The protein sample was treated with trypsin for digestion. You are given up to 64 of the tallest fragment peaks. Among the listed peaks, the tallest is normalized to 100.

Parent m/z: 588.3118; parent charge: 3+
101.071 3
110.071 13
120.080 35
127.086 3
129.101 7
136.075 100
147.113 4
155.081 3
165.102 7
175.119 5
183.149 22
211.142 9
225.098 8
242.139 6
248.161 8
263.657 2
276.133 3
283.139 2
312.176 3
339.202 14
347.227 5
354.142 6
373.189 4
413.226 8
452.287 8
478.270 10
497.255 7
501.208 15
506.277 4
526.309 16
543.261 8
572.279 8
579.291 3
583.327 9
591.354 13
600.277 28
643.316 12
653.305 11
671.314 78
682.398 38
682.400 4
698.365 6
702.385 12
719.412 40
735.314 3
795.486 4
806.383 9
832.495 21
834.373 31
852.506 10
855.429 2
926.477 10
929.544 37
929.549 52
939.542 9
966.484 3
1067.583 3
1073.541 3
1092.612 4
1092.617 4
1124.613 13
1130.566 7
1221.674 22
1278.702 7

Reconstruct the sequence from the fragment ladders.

Precursor neutral mass is 1761.914 Da (m/z 588.3118, charge state 3+).

The y-ion series, read from the C-terminus, with a start of 19.018 (water plus a proton):
y1 147.113: +128.095 = K
y2 248.161: +101.048 = T
y3 347.227: +99.066 = V
y4 478.270: +131.043 = M
y5 591.354: +113.084 = L/I
y6 719.412: +128.058 = Q
y7 832.495: +113.083 = L/I
y8 929.549: +97.054 = P
y9 1092.612: +163.063 = Y
From the final y ion to the full peptide (MH+): 670.31 = an open gap

Reading from the N-terminal end, the b series starts at a proton (1.007):
b2 225.098: +224.091 = maybe H + S; order not shown
b3 354.142: +129.044 = E
b4 501.208: +147.066 = F
b5 600.277: +99.069 = V
b6 671.314: +71.037 = A
b7 834.373: +163.059 = Y

The steps fix [224.091 Da]EFVAYPLQLMVTK, where a mass stands for residues that they leave open. Mass does not tell L from I, so L stands for either.

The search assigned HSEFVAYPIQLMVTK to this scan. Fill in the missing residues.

Gap 224.091 -> HS (224.091)
Calculated mass 1761.912 Da; observed 1761.914 Da.

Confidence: 99%
Fragment ions:
Q immonium 101.071
H immonium 110.071
F immonium 120.080
y(1)-H2O+ 129.101
Y immonium 136.075
y(1)+ 147.113
int PI-CO 183.149
int PI 211.142
b(2)+ 225.098
y(2)+ 248.161
int PIQ 339.202
y(3)+ 347.227
b(3)+ 354.142
int QLM 373.189
int PIQL 452.287
y(4)+ 478.270
b(4)+ 501.208
a(5)+ 572.279
int PIQLM 583.327
y(5)+ 591.354
b(5)+ 600.277
a(6)+ 643.316
b(6)-H2O+ 653.305
b(6)+ 671.314
int PIQLMV 682.398
y(6)-NH3+ 702.385
y(6)+ 719.412
a(7)+ 806.383
y(7)+ 832.495
b(7)+ 834.373
y(8)+ 929.549
y(9)+ 1092.612